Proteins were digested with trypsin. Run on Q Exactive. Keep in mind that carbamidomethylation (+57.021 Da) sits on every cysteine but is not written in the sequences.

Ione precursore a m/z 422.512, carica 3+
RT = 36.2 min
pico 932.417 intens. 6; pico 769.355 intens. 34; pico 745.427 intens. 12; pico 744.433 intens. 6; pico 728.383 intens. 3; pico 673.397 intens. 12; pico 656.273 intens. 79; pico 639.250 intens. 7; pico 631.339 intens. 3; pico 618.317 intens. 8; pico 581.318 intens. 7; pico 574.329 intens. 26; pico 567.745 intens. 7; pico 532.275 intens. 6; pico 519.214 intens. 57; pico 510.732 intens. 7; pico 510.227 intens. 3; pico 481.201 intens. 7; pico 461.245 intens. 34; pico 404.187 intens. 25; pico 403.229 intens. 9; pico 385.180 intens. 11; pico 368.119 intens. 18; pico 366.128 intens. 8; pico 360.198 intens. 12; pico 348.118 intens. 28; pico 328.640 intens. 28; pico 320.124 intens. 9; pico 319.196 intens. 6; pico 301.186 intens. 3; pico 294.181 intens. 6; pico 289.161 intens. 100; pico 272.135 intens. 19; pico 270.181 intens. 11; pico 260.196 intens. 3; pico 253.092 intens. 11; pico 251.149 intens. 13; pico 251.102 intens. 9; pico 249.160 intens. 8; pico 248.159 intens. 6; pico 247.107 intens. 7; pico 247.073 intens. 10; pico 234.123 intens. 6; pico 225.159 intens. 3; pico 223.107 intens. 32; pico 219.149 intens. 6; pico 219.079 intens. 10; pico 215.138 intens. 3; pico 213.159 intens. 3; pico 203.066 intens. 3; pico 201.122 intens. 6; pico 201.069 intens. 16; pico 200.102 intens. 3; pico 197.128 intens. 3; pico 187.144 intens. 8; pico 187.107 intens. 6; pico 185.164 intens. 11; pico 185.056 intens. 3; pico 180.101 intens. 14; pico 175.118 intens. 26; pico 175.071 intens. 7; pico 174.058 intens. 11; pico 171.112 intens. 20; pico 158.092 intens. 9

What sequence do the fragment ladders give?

Neutral precursor mass: 1264.514 Da, from m/z 422.512 at charge 3+.

y ladder (C-terminus first), start = water + proton (19.018):
y1 175.118: +156.100 = R
y2 289.161: +114.043 = N
y3 404.187: +115.026 = D
y4 519.214: +115.027 = D
y5 656.273: +137.059 = H
y6 769.355: +113.082 = L/I
y7 932.417: +163.062 = Y
Mass difference, last y ion to MH+: 333.10 = maybe M(+15.99) + W; order not shown

Sequence with mass gaps: (333.10 Da)YLHDDNR. L is written for L/I.

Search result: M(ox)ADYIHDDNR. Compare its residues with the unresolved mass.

M(ox)AD accounts for the 333.10 gap (calc. 333.099).
Calculated mass 1264.514 Da; observed 1264.514 Da.

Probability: 99%
Ions assigned: 158.09 -> y1-NH3 | 175.12 -> y1 | 201.07 -> b2-H2O | 219.08 -> b2 | 251.10 -> y4-H2O++ | 251.15 -> IH internal | 253.09 -> HD internal | 272.14 -> y2-NH3 | 289.16 -> y2 | 320.12 -> y5-NH3++ | 328.64 -> y5++ | 368.12 -> HDD internal | 385.18 -> y6++ | 404.19 -> y3 | 481.20 -> IHDD internal | 519.21 -> y4 | 639.25 -> y5-NH3 | 656.27 -> y5 | 769.36 -> y6 | 932.42 -> y7